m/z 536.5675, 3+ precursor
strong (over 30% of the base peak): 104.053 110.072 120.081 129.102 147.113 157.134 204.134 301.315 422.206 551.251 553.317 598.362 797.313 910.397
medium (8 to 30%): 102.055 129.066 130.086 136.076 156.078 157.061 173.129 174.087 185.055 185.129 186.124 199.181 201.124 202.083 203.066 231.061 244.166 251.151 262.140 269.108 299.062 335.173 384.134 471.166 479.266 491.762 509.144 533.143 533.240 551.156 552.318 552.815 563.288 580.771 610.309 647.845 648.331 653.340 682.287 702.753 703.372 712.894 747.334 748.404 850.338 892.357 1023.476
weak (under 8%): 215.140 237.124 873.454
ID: NSDMHLLDMESMGK (confidence 0.99)
PTMs: none; Mass error: +1.1 ppm; Intensity explained: 55%; Protein match: Rab GTPase-activating protein 1-like (Rabgap1l, A6H6A9); Organism: Mus musculus; Precursor neutral mass: 1606.681 Da; Residues the ladder does not order: D3-M4
Ion assignments: immonium E = 102.055, immonium M = 104.053, immonium H = 110.072, y1-H2O = 129.102, y1-NH3 = 130.086, y1 = 147.113, a2 = 174.087, b2-NH3 = 185.055, y2-H2O = 186.124, b2 = 202.083, SD internal = 203.066, y2 = 204.134, HL internal = 251.151, MH internal = 269.108, y3 = 335.173, DMH internal = 384.134, y4 = 422.206, SDMH internal = 471.166, y5-H2O = 533.240, y5 = 551.251, y10++ = 580.771, y6 = 682.287, y13++ = 747.334, y7 = 797.313, y8 = 910.397, y9 = 1023.476

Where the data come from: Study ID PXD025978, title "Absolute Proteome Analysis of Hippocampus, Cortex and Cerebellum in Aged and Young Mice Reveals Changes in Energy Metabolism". Taxonomy: Mus musculus. Digestion enzyme: trypsin. For these measurements the instrument was Q Exactive HF and fragmentation was done by HCD.